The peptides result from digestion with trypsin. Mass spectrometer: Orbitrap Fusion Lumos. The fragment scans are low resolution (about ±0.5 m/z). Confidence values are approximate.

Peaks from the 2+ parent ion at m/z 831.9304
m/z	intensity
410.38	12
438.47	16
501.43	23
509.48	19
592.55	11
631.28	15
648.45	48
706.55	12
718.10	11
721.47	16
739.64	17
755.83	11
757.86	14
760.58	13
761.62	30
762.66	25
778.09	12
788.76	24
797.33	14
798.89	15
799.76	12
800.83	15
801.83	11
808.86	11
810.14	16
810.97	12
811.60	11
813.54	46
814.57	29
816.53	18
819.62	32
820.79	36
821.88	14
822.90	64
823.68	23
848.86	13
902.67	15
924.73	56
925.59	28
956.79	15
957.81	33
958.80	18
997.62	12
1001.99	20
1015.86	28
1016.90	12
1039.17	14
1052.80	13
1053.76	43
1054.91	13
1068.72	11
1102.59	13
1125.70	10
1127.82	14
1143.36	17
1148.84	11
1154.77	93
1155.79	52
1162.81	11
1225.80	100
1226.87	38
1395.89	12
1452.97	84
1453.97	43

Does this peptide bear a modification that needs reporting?
Negative.

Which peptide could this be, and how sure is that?
PLGGLATEYLFYYR (prob. 99%)

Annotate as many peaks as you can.
1225.80 y9, 1154.77 y8, 1452.97 y12, 822.90 p-H2O 2+, 924.73 y6, 1155.79 y8 isotope, 648.45 y4, 1453.97 y12 isotope, 1053.76 y7, 1226.87 y9 isotope, 761.62 y5, 925.59 y6 isotope, 1015.86 b10, 501.43 y3, 509.48 b6, 739.64 b8, 438.47 b5, 902.67 b9, 1054.91 y7 isotope, 1395.89 y11, 1016.90 b10 isotope, 1162.81 b11, 592.55 b7-H2O